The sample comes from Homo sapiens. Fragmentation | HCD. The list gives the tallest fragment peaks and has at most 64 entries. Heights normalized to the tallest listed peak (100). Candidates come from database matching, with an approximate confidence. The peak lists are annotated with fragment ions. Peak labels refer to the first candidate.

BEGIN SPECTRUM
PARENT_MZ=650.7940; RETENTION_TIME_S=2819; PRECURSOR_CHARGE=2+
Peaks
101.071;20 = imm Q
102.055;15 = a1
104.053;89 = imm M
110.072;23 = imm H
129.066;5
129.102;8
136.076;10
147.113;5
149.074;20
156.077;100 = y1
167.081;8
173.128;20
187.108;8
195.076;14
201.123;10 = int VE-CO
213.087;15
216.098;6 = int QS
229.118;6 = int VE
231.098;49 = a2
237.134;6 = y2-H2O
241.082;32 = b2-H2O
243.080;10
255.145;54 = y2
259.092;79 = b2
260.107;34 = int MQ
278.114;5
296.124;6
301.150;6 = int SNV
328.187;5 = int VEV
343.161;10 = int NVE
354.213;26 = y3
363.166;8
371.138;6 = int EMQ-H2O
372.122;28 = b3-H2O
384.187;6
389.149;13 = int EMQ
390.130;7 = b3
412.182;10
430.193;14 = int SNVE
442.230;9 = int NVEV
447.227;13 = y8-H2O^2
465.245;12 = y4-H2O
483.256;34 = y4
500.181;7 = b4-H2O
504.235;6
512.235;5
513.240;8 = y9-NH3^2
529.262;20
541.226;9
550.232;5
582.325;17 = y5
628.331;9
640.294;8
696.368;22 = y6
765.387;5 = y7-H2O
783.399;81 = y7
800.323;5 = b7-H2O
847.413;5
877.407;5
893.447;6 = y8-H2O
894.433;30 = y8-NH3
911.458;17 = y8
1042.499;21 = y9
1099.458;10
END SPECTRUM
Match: EEMQSNVEVVH (99%)
PTMs: none
Monoisotopic mass: 1299.5765 Da
Error: -2.4 ppm
Intensity explained: 79%
Protein match: Protein NDRG1 (NDRG1, Q92597)
Taxon: Homo sapiens
Observed mass: 1299.573 Da
Residues whose order the peaks leave open: none